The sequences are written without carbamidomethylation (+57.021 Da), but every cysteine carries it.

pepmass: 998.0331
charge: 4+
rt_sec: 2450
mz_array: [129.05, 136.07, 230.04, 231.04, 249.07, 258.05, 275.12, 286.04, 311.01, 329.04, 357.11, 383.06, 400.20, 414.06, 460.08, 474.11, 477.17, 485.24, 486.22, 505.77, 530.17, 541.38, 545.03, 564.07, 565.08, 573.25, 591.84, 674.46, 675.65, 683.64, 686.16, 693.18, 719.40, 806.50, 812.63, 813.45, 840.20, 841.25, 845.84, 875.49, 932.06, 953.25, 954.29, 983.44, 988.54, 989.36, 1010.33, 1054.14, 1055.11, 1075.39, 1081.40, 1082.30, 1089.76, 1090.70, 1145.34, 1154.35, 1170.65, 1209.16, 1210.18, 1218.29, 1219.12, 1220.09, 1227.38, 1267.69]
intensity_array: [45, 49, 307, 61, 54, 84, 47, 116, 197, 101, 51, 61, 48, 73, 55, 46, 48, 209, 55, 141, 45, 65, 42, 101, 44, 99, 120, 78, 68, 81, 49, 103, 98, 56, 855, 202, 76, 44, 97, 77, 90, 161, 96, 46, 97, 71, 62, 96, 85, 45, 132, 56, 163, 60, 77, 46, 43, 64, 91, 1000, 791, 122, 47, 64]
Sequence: YM(ox)PGVEFLGATDSAVPCAMLLNLAQVLQEQLKPLKK (90%)
Mods: oxidation on M2 | Precursor error: +3.9 ppm | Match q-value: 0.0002
Explained peaks:
| m/z | ion |
|---|---|
| 1218.29 | y21²⁺ |
| 812.63 | y21³⁺ |
| 485.24 | y4 |
| 311.01 | b2 |
| 1089.76 | y19²⁺ |
| 953.25 | b8 |
| 505.77 | b9²⁺ |
| 1081.40 | b10 |
| 591.84 | b11²⁺ |
| 693.18 | b6 |
| 564.07 | b5 |
| 988.54 | y17²⁺ |
| 1054.14 | y18²⁺ |
| 954.29 | b8 iso1 |
| 932.06 | y16²⁺ |
| 258.05 | y2-NH3 |
| 875.49 | y15²⁺ |
| 840.20 | b7 |
| 1209.16 | y21-H2O²⁺ |
| 1267.69 | y22²⁺ |
| 1010.33 | b9 |
| 1082.30 | b10 iso1 |
| 486.22 | y4 iso1 |
| 275.12 | y2 |
| 983.44 | y8 |
| 129.05 | y1-H2O |
| 841.25 | b7 iso1 |
| 565.08 | b5 iso1 |

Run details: The study covers Drosophila melanogaster and Homo sapiens. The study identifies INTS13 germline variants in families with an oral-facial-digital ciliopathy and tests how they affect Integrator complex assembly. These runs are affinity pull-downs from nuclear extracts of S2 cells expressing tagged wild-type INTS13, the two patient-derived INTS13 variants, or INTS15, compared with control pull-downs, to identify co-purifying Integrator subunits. Sample conditions: strain: S2. The enzyme used for digestion was trypsin. MS used: Orbitrap Fusion. Fragments were measured at unit resolution, so match them within 0.5 m/z.